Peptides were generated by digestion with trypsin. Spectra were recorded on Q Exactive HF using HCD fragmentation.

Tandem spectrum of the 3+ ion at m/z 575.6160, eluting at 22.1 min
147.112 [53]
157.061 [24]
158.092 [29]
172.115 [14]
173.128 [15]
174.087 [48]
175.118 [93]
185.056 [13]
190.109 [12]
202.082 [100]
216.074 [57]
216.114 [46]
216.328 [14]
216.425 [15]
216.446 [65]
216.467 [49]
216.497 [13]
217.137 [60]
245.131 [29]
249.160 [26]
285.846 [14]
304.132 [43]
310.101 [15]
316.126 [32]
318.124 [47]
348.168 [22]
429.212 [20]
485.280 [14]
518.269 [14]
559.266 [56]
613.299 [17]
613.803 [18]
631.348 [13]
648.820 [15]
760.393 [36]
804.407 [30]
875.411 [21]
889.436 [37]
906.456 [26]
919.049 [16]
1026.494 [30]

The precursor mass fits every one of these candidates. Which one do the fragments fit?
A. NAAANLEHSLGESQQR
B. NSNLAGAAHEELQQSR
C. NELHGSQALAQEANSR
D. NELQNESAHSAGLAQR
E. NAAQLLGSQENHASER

Candidate B, NSNLAGAAHEELQQSR. Count of matched b and y ions: 2 for A, 11 for B, 1 for C, 1 for D and 1 for E.

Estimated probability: 99%
Annotated peaks: {"175.118": "y1", "518.269": "y4", "631.348": "y5", "760.393": "y6", "889.436": "y7", "1026.494": "y8", "613.299": "y11++", "648.820": "y12++", "202.082": "b2", "316.126": "b3", "429.212": "b4", "158.092": "y1-NH3", "185.056": "b2-NH3", "174.087": "a2", "613.803": "y11++ 13C"}